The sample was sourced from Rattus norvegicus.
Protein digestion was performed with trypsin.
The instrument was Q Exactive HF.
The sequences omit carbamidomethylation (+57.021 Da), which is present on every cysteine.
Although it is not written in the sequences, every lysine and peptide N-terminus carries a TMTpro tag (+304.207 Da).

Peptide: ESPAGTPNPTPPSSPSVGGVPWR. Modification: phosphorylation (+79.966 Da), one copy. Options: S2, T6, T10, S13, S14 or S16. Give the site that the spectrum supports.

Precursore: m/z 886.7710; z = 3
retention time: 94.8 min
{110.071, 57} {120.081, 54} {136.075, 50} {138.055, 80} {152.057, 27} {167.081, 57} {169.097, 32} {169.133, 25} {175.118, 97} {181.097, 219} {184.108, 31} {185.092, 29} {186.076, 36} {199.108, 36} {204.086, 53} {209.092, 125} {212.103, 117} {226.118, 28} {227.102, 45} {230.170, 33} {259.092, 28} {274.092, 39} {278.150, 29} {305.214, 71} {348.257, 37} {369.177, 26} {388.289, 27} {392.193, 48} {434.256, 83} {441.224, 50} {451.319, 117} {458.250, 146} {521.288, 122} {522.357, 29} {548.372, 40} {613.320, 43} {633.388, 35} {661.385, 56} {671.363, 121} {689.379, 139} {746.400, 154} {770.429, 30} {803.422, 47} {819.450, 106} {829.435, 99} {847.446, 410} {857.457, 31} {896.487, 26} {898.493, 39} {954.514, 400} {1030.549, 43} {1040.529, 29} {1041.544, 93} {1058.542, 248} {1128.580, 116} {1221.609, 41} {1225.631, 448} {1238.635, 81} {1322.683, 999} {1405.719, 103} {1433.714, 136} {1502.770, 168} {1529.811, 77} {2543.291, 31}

T10 is the modified position, so the peptide reads ESPAGTPNPT(ph)PPSSPSVGGVPWR. When tested against y11 at 1128.580, y12 at 1225.631 and y13 at 1322.683, the placement at T10 holds and the placement at S13 does not. Evidence: b6 at 847.446 and b8 at 1058.542. Fits T10. Does not fit T6. The ions y11 at 1128.580, y12 at 1225.631 and y13 at 1322.683 fit T10 and not S14.

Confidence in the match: 99%
Ions assigned: 167.081: internal-SP-H2O | 169.097: internal-PA | 175.118: y1 | 181.097: internal-TP-H2O | 184.108: internal-PN-CO | 185.092: internal-SP | 199.108: internal-TP | 212.103: internal-PN | 226.118: internal-PAG | 305.214: tag ion | 369.177: internal-PPSS | 434.256: b1 | 441.224: y3-NH3 | 458.250: y3 | 521.288: b2 | 613.320: y12 2+ | 661.385: a4 | 671.363: y6 | 689.379: b4 | 746.400: b5 | 770.429: y7 | 819.450: a6 | 829.435: b6-H2O | 847.446: b6 | 857.457: y8 | 954.514: y9 | 1030.549: a8 | 1040.529: b8-H2O | 1041.544: y10 | 1058.542: b8 | 1128.580: y11 | 1225.631: y12 | 1238.635: b10-H3PO4 | 1322.683: y13 | 1405.719: y14-H3PO4 | 1502.770: y15-H3PO4